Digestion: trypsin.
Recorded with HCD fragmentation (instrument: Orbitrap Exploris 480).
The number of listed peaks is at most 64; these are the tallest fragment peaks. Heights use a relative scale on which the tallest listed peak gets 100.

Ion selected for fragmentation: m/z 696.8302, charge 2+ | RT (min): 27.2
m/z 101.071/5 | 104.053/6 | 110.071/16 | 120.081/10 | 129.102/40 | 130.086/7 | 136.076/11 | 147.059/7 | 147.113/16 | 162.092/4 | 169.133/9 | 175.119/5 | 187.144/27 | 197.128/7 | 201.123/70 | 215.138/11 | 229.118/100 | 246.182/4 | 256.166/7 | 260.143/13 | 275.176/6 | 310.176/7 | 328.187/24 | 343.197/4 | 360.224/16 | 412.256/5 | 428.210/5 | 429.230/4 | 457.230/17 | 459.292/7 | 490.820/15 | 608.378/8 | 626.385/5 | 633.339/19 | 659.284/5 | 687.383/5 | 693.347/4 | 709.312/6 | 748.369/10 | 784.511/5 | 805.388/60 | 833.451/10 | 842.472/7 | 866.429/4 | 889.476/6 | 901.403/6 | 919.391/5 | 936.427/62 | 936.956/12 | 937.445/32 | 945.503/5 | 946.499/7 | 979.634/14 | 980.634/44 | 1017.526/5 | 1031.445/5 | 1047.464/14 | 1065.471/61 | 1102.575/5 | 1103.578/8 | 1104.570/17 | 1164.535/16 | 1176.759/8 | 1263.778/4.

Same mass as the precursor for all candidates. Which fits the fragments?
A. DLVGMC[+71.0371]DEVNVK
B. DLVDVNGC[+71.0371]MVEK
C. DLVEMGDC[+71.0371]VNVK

The answer is C. Matched b and y ion counts: 8 for A, 5 for B and 13 for C.

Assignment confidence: 90%
Peaks accounted for:
104.05  imm(M)
129.10  y1-H2O
130.09  y1-NH3
147.11  y1
201.12  a2
229.12  b2
246.18  y2
310.18  b3-H2O
328.19  b3
343.20  y3-NH3
360.22  y3
457.23  b4
459.29  y4
633.34  y5
748.37  y6
805.39  y7
936.43  y8
1047.46  y9-H2O
1065.47  y9
1164.54  y10